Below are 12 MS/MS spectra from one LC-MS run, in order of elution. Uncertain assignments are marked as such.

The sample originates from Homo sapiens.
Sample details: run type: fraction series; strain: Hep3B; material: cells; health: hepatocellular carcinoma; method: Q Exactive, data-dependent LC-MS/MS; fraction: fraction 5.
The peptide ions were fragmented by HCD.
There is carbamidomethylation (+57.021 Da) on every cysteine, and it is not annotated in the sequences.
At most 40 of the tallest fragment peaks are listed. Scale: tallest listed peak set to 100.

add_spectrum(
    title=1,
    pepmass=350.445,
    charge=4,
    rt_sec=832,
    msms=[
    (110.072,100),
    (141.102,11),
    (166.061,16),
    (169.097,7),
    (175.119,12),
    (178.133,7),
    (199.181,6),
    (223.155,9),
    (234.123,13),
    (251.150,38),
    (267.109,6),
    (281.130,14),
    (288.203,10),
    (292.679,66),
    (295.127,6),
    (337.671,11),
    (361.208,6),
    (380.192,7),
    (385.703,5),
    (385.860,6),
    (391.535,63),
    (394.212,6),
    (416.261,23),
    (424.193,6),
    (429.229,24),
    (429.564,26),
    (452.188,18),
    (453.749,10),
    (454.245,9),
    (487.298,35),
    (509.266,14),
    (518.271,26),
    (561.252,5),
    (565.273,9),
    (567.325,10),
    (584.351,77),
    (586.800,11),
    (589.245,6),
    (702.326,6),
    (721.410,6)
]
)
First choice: LLHEGQHPAQLR (confident)
Annotated peaks: {"110.072": "Imm-H", "584.351": "y5", "292.679": "y5++", "391.535": "y10+++", "251.150": "internal LH", "487.298": "y4", "429.564": "y11+++ M+1", "518.271": "y9++", "429.229": "y11+++", "416.261": "y3", "452.188": "internal HEGQ", "509.266": "y9-H2O++", "175.119": "y1", "141.102": "internal PA-CO", "586.800": "y10++", "567.325": "y5-NH3", "288.203": "y2", "453.749": "y8++", "223.155": "internal LH-CO", "380.192": "internal LHE", "169.097": "internal PA", "199.181": "a2", "267.109": "internal HE", "361.208": "y6++", "721.410": "y6"}

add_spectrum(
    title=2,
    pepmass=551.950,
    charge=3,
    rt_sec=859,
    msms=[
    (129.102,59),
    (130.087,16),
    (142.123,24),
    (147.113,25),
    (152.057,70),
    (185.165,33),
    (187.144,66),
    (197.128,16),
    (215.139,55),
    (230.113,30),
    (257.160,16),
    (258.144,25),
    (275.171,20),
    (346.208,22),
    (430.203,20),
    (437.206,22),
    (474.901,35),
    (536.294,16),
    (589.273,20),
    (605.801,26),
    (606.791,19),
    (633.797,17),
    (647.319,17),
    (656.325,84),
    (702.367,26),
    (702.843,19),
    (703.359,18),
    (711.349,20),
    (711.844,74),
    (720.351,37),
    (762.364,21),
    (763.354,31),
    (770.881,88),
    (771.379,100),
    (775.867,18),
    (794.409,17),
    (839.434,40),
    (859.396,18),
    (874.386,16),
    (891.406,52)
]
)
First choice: ITQTFSHHN(deam)QLAQK (leaning); ITQTFSHHNQ(deam)LAQK (doubtful)
The site of the modification is ambiguous.
Annotated peaks (first sequence): {"771.379": "y13++ M+1", "770.881": "y13++", "656.325": "y11++", "711.844": "y12-NH3++", "187.144": "a2", "129.102": "y1-H2O", "215.139": "b2", "839.434": "y7", "720.351": "y12++", "230.113": "internal TQ", "605.801": "y10++", "258.144": "y2-NH3", "147.113": "y1", "346.208": "y3", "762.364": "y13-NH3++", "275.171": "y2", "711.349": "y12-H2O++", "589.273": "b10-H2O++", "647.319": "y11-H2O++", "257.160": "y2-H2O", "130.087": "y1-NH3", "197.128": "b2-H2O"}

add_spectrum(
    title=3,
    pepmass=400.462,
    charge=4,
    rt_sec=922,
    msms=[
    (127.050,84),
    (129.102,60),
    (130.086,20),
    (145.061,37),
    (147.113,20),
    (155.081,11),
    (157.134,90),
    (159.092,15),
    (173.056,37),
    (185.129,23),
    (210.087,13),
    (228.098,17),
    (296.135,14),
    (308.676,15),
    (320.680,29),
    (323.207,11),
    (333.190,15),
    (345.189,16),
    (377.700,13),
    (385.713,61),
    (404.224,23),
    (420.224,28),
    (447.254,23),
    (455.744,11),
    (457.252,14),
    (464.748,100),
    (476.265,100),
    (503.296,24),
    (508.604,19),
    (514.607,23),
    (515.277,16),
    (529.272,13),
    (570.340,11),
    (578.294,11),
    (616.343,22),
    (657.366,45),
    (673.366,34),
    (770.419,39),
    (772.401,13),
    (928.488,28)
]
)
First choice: GDSTRPSKPGPVSWK (confident)
Annotated peaks: {"476.265": "y13+++", "385.713": "y7++", "129.102": "y1-H2O", "770.419": "y7", "173.056": "b2", "145.061": "a2", "673.366": "y6", "420.224": "y3", "447.254": "y12+++", "514.607": "y14+++", "616.343": "y5", "130.086": "y1-NH3", "147.113": "y1", "345.189": "internal STR", "308.676": "y5++", "333.190": "y2", "159.092": "Imm-W", "155.081": "internal PG"}

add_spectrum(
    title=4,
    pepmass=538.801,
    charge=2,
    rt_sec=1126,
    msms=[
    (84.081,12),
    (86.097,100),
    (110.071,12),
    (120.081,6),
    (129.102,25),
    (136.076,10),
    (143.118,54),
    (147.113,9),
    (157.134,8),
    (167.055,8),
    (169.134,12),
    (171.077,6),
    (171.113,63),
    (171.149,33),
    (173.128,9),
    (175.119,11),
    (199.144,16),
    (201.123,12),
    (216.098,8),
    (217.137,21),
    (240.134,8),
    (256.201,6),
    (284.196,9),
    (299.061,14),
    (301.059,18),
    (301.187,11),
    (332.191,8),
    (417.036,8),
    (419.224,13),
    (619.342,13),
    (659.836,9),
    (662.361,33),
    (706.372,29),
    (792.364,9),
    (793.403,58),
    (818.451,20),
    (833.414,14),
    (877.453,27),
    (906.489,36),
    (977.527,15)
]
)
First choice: VALSSSLSNAK (confident)
Annotated peaks: {"86.097": "Imm-L/I", "171.113": "b2", "793.403": "y8", "143.118": "a2", "906.489": "y9", "706.372": "y7", "129.102": "y1-H2O", "977.527": "y10", "419.224": "y4", "619.342": "y6", "84.081": "Imm-K-NH3", "201.123": "y2-NH3", "284.196": "b3", "147.113": "y1", "332.191": "y3", "256.201": "a3"}

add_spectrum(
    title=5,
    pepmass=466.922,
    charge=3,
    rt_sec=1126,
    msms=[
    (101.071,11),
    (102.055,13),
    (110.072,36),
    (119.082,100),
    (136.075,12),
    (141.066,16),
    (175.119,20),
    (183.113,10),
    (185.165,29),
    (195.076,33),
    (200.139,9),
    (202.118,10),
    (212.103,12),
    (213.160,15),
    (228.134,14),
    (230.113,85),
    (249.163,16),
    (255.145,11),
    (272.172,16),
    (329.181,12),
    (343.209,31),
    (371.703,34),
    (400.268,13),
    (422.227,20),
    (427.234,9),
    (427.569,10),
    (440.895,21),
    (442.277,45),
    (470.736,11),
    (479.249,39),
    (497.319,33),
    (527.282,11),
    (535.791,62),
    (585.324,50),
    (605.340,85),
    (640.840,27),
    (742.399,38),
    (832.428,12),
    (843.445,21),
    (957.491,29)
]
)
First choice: TQVLNTHYVAPR (confident)
Annotated peaks: {"230.113": "b2", "605.340": "y5", "535.791": "y9++", "585.324": "y10++", "442.277": "y4", "742.399": "y6", "110.072": "Imm-H", "371.703": "y6++", "343.209": "y3", "185.165": "internal VL-CO", "640.840": "y11-NH3++", "843.445": "y7", "422.227": "y7++", "175.119": "y1", "272.172": "y2", "213.160": "internal VL", "228.134": "internal QV", "329.181": "b3", "212.103": "b2-H2O", "136.075": "Imm-Y", "527.282": "y9-NH3++", "255.145": "y2-NH3", "101.071": "Imm-Q", "202.118": "a2", "200.139": "internal QV-CO"}

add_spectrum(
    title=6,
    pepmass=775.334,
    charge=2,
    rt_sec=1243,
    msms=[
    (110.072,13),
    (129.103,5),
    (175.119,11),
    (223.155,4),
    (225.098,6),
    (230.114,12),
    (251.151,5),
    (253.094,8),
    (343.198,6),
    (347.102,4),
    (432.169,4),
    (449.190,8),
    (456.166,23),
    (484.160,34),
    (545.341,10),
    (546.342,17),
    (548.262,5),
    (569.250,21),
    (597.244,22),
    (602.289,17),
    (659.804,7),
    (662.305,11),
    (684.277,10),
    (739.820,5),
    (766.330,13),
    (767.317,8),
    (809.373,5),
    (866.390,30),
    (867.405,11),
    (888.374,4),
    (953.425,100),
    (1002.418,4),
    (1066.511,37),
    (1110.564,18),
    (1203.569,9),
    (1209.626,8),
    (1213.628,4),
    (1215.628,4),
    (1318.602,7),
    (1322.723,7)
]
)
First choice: ACDHLSGFNVCNR (confident)
Annotated peaks: {"953.425": "y8", "1066.511": "y9", "484.160": "b4", "866.390": "y7", "456.166": "a4", "597.244": "b5", "569.250": "a5", "602.289": "y10++", "110.072": "Imm-H", "766.330": "p-H2O++", "662.305": "y5", "175.119": "y1", "684.277": "b6", "1203.569": "y10", "253.094": "internal DH", "449.190": "y3", "1318.602": "y11", "659.804": "y11++", "225.098": "internal DH-CO", "809.373": "y6", "739.820": "y12++", "251.151": "internal HL", "548.262": "y4", "1002.418": "b9", "347.102": "b3", "223.155": "internal HL-CO", "432.169": "y3-NH3", "888.374": "b8"}

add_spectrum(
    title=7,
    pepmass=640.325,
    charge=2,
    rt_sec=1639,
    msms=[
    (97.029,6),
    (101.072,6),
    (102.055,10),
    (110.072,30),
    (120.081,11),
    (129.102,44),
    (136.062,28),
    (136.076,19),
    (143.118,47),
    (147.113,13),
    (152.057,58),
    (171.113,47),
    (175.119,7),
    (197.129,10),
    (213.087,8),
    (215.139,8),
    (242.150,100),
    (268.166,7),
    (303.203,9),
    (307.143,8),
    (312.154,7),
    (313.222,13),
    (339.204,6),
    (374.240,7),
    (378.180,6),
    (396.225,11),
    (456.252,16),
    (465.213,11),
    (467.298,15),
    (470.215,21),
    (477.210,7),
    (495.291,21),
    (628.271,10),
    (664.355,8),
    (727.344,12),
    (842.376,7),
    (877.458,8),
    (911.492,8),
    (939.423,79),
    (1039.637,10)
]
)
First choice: GIAVPDVYSACK (fairly confident)
Annotated peaks: {"242.150": "b3", "939.423": "y8", "171.113": "b2", "143.118": "a2", "129.102": "y1-H2O", "470.215": "y8++", "136.076": "Imm-Y", "147.113": "y1", "727.344": "y6", "465.213": "y4", "628.271": "y5", "197.129": "internal VP", "213.087": "internal PD", "307.143": "y2", "312.154": "internal VPD", "268.166": "internal AVP", "842.376": "y7", "378.180": "y3"}

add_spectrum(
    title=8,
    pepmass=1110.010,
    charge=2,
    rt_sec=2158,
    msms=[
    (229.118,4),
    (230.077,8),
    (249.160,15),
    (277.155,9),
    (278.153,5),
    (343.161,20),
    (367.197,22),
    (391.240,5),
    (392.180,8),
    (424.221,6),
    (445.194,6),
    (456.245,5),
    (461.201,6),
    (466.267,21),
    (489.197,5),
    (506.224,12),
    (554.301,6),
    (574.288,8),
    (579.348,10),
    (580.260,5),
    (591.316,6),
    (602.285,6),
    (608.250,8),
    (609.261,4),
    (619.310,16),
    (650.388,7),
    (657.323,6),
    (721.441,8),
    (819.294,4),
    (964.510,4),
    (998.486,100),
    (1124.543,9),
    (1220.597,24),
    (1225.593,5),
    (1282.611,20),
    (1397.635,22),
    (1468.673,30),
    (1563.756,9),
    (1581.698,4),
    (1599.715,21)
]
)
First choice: YIDNLMADGTCQDAAIVGYK with an M+1 precursor (fairly confident)
Annotated peaks: {"1468.673": "y14", "367.197": "y3", "1397.635": "y13", "466.267": "y4", "1599.715": "y15", "1282.611": "y12", "343.161": "internal IDN", "619.310": "b5", "249.160": "a2", "506.224": "b4", "579.348": "y5", "1124.543": "y10", "277.155": "b2", "230.077": "internal DN", "392.180": "b3", "650.388": "y6", "602.285": "b5-NH3", "591.316": "a5", "489.197": "b4-NH3", "456.245": "internal IDNL", "1225.593": "y11", "229.118": "internal ID", "1581.698": "y15-H2O", "964.510": "y9"}

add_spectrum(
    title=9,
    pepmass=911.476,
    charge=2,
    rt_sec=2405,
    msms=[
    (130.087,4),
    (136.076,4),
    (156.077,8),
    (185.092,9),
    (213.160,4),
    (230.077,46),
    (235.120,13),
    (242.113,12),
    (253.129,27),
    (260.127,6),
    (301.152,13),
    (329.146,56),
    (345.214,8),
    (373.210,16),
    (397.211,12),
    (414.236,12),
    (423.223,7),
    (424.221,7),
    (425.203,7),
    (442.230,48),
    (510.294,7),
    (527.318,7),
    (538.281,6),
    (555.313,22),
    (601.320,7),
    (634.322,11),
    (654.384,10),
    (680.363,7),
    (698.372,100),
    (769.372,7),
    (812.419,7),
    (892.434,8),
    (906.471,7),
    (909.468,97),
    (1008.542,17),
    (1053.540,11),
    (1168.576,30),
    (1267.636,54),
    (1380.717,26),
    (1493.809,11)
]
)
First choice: NN(deam)VLIVCVPNPPIDEK (leaning); N(deam)NVLIVCVPNPPIDEK (doubtful)
The site of the modification is ambiguous.
Annotated peaks (first sequence): {"698.372": "y6", "909.468": "y8", "329.146": "b3", "1267.636": "y11", "442.230": "b4", "230.077": "b2", "1168.576": "y10", "1380.717": "y12", "555.313": "b5", "1008.542": "y9", "301.152": "a3", "414.236": "a4", "634.322": "y11++", "1493.809": "y13", "654.384": "b6", "892.434": "y8-NH3", "601.320": "y5", "680.363": "y6-H2O", "424.221": "b4-H2O", "423.223": "internal PPID", "527.318": "a5", "425.203": "b4-NH3", "812.419": "y7", "213.160": "internal VL", "130.087": "y1-NH3"}

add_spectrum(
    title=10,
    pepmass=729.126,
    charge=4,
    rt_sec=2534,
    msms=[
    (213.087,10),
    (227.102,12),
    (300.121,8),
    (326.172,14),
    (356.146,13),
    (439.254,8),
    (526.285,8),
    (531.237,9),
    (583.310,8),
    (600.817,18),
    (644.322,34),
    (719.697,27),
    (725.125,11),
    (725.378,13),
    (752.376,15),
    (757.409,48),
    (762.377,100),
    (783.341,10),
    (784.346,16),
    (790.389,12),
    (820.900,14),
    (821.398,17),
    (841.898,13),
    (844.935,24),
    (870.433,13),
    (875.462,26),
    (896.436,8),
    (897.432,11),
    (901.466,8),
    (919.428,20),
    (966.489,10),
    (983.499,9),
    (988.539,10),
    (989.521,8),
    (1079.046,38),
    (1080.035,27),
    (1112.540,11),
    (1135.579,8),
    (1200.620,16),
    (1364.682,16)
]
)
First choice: KADTDLLPEEIGKLEDKVECANNALK (fairly confident)
Annotated peaks: {"757.409": "b7", "1079.046": "y19++", "644.322": "b6", "719.697": "y19+++", "844.935": "y15++", "919.428": "y8", "752.376": "y13++", "356.146": "internal PEE", "790.389": "y7", "227.102": "internal PE", "1112.540": "b10", "966.489": "b9-NH3", "983.499": "b9", "531.237": "b5", "439.254": "internal DLLP", "901.466": "y16++", "989.521": "b18-NH3++", "1135.579": "y20++"}

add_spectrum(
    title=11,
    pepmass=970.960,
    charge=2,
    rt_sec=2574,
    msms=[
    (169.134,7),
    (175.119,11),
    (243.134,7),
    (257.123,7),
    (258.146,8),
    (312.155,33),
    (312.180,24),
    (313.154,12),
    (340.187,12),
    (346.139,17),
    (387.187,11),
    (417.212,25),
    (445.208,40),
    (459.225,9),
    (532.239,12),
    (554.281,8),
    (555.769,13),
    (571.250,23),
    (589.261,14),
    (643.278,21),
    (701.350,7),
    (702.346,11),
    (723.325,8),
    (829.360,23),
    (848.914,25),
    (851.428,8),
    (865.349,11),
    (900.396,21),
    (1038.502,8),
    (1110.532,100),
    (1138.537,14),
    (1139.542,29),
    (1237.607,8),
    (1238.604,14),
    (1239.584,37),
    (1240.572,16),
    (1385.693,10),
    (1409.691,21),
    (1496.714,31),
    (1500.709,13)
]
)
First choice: (pyro)-QYAVSGLEPLAWSEDHR (confident)
Annotated peaks: {"1110.532": "y9", "445.208": "b4", "1239.584": "y10", "1496.714": "y13", "417.212": "a4", "312.180": "y2", "829.360": "y6", "571.250": "b6-H2O", "1409.691": "y12", "643.278": "y5", "900.396": "y7", "346.139": "b3", "589.261": "b6", "555.769": "y9++", "532.239": "b5", "340.187": "internal LEP", "702.346": "b7", "387.187": "internal SGLE", "175.119": "y1", "258.146": "internal AVS", "243.134": "internal LE"}

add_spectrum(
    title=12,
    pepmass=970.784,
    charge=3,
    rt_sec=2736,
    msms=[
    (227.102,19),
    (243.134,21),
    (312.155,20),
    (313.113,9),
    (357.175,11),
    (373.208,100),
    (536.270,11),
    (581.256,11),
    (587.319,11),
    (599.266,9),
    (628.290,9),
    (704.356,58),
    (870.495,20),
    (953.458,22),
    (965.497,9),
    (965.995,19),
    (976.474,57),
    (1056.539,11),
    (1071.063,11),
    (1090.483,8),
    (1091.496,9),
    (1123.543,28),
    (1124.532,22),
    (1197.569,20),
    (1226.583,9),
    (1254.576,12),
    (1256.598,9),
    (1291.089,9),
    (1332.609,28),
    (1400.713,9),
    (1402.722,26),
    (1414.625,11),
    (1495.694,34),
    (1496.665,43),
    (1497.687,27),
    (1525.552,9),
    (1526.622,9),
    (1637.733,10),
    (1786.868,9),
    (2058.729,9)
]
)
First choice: ESLESALMGTHQELEMFGSQPAYPEK with an M+1 precursor (fairly confident)
Annotated peaks: {"373.208": "y3", "704.356": "y6", "976.474": "y9", "1123.543": "y10", "312.155": "b3-H2O", "1254.576": "y11", "536.270": "y4", "1637.733": "b15-H2O", "599.266": "b6-H2O", "1090.483": "y19++"}